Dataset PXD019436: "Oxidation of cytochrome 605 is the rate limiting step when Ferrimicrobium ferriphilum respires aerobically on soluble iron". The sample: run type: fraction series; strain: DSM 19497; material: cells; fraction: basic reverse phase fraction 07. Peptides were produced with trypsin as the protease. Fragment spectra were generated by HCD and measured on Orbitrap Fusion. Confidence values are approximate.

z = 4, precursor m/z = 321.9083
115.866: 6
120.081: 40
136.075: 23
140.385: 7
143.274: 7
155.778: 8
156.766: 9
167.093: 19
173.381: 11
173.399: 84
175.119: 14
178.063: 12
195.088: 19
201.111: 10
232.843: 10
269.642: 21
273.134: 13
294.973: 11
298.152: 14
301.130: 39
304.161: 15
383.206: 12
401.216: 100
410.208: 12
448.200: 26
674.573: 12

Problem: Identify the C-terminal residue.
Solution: R = arginine.

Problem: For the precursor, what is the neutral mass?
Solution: By the relation M = (m/z − 1.00728) × 4, M is 1283.604 Da.

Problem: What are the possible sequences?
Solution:
* YHFELGHPER, very high, 99%

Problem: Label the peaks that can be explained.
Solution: 120.081: F immonium; 136.075: Y immonium; 167.093: int GH-CO; 175.119: y1+; 195.088: int GH; 201.111: y3++; 269.642: y4++; 273.134: a2+; 298.152: y5++; 301.130: b2+; 304.161: y2+; 383.206: y3-H2O+; 401.216: y3+; 410.208: y7-H2O++; 448.200: b3+